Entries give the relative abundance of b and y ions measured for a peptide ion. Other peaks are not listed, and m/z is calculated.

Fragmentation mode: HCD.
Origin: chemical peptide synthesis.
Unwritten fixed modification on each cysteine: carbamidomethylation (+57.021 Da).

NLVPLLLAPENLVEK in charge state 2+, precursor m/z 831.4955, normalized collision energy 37
[147.113, 3%] (y1)
[228.134, 100%] (b2)
[276.155, 6%] (y2)
[327.203, 74%] (b3)
[375.224, 9%] (y3)
[414.727, 3%] (y7 2+)
[424.255, 2%] (b4)
[488.308, 7%] (y4)
[602.351, 14%] (y5)
[731.393, 3%] (y6)
[828.446, 74%] (y7)
[899.483, 32%] (y8)
[1012.567, 17%] (y9)
[1060.640, 1%] (b10)
[1125.651, 11%] (y10)
[1238.735, 3%] (y11)
[1335.788, 20%] (y12)

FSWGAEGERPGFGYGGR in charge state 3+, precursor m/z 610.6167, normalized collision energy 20
[235.108, 26%] (b2)
[405.698, 1%] (y8 2+)
[421.187, 5%] (b3)
[478.208, 4%] (b4)
[483.749, 7%] (y9 2+)
[509.247, 1%] (y5)
[548.270, 5%] (y10 2+)
[549.246, 6%] (b5)
[576.781, 34%] (y11 2+)
[641.302, 44%] (y12 2+)
[661.302, 2%] (b12 2+)
[676.821, 27%] (y13 2+)
[678.288, 4%] (b6)
[705.331, 100%] (y14 2+)
[798.371, 84%] (y15 2+)
[810.389, 4%] (y8)
[841.887, 26%] (y16 2+)

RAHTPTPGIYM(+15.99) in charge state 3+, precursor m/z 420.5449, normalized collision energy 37
[166.053, 100%] (y1)
[183.106, 7%] (b3 2+)
[228.146, 5%] (b2)
[233.630, 5%] (b4 2+)
[282.156, 4%] (b5 2+)
[329.117, 25%] (y2)
[332.680, 32%] (b6 2+)
[365.204, 24%] (b3)
[381.206, 2%] (b7 2+)
[409.717, 22%] (b8 2+)
[466.252, 23%] (b4)
[552.263, 8%] (y10 2+)
[563.305, 2%] (b5)
[596.275, 2%] (y5)
[664.353, 41%] (b6)
[818.427, 59%] (b8)
[931.511, 7%] (b9)

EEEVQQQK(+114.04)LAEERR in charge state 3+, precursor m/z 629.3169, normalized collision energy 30
[166.114, 3%] (y2 2+)
[230.635, 2%] (y3 2+)
[259.092, 9%] (b2)
[295.156, 1%] (y4 2+)
[330.675, 3%] (y5 2+)
[331.220, 2%] (y2)
[387.217, 5%] (y6 2+)
[388.135, 6%] (b3)
[460.263, 2%] (y3)
[487.203, 1%] (b4)
[508.286, 9%] (y7 2+)
[572.315, 19%] (y8 2+)
[636.344, 47%] (y9 2+)
[700.374, 100%] (y10 2+)
[749.908, 43%] (y11 2+)
[814.429, 53%] (y12 2+)
[878.950, 7%] (y13 2+)